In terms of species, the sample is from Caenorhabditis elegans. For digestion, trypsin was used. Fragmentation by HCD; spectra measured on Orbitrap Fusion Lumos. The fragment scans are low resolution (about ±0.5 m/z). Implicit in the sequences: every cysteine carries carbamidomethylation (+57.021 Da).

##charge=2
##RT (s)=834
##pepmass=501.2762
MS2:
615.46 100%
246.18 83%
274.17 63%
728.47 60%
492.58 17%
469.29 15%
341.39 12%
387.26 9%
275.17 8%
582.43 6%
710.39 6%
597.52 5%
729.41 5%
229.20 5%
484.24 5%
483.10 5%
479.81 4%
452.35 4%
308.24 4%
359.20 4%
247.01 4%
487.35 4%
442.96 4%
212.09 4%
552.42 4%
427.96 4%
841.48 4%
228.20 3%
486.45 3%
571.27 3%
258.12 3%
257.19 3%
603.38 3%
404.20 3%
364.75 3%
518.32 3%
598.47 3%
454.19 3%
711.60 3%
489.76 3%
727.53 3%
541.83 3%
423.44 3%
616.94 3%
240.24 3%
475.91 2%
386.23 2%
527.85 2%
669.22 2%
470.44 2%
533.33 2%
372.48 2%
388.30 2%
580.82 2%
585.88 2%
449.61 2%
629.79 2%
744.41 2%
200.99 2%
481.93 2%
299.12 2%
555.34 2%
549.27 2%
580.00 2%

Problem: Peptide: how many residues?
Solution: The peptide is 8 residues long.

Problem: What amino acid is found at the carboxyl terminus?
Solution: K, that is, lysine.

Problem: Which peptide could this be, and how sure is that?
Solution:
1. CIIPNEKK	high

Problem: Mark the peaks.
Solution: 404.20 y3; 518.32 y4; 615.46 y5; 728.47 y6; 841.48 y7; 274.17 b2; 387.26 b3; 484.24 b4; 386.23 y3-18; 246.18 a2; 359.20 a3; 492.58 precursor-18^2+; 388.30 b3 M+1; 729.41 y6 M+1

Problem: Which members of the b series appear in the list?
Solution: b2, b3 and b4.